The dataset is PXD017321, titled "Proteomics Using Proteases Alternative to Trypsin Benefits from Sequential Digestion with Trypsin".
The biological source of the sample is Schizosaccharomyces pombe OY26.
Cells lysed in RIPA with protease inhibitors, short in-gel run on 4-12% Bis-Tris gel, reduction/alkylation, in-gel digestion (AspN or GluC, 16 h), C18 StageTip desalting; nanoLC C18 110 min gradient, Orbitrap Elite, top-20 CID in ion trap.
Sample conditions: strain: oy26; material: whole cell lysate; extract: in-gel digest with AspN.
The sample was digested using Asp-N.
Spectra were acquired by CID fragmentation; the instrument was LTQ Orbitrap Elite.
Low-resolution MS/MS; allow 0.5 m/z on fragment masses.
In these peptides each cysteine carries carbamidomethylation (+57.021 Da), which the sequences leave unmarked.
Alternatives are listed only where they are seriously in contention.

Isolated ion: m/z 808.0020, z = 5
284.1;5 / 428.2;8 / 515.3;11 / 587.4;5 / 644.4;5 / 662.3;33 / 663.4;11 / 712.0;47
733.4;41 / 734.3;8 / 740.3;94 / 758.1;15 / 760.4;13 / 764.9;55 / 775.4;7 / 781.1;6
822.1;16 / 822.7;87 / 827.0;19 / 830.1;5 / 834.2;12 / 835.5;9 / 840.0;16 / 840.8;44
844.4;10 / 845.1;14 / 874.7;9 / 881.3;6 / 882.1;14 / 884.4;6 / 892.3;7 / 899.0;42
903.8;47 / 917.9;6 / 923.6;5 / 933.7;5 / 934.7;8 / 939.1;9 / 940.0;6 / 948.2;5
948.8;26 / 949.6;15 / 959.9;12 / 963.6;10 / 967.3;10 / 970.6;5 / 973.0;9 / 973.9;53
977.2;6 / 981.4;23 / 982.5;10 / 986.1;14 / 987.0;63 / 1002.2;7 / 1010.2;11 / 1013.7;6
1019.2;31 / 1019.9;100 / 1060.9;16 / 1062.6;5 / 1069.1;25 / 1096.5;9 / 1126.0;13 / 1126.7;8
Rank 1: DEIIRITEDCNKINVHPRHPYAGNLVFTAFSGSHQ (prob. 90%)
Modified residues: only the fixed ones; Chemical formula: C177H271N53O54S; Theoretical neutral mass: 4034.9810 Da; Precursor error: -1.8 ppm; Bonds covered: 10 of 34; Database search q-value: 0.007; From protein: 2-isopropylmalate synthase (leu3, O59736); Protein positions: 323-357; Stretches of unproven order: D1-I6, T7-E8, D9-N24, L25-V26, G32-S33, H34-Q35
Fragment assignments: 284.1 = y2, 428.2 = y4, 515.3 = y5, 662.3 = y6, 663.4 = y6 M+1, 733.4 = y7, 734.3 = y7 M+1, 740.3 = b6, 834.2 = y8, 948.8 = b24+++, 970.6 = b8, 981.4 = y9, 982.5 = y9 M+1, 1019.2 = b26+++, 1062.6 = y10-H2O